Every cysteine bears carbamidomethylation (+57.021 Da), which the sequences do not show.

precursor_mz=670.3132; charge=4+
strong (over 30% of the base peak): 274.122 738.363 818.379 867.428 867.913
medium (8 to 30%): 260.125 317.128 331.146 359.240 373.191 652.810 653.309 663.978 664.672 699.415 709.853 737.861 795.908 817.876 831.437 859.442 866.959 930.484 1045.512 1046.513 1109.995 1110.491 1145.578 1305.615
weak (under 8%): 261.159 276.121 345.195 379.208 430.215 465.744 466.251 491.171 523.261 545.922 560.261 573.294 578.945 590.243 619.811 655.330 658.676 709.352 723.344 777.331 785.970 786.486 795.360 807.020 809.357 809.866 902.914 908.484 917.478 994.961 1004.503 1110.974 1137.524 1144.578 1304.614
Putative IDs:
- FIAQDDGGADVFCHHTAIQTDGFR (35%)
- something else (65%)
Fragment assignments: b2 at 261.159, y3 at 379.208, y10²⁺ at 573.294, y6 at 723.344, y13²⁺ at 795.360, y18²⁺ at 994.961, y20²⁺ at 1109.995, y20²⁺ iso1 at 1110.491, y10 at 1145.578

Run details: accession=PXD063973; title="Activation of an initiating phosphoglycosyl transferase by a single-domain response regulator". The biological material was derived from Myxococcus xanthus DK 1622. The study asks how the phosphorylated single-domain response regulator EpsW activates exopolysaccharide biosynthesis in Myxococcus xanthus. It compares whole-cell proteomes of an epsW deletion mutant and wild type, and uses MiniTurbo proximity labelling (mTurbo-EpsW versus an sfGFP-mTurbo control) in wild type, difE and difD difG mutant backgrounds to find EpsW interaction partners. The peptides come from proteins digested with trypsin. MS instrument: Orbitrap Exploris 480 | fragmentation: HCD.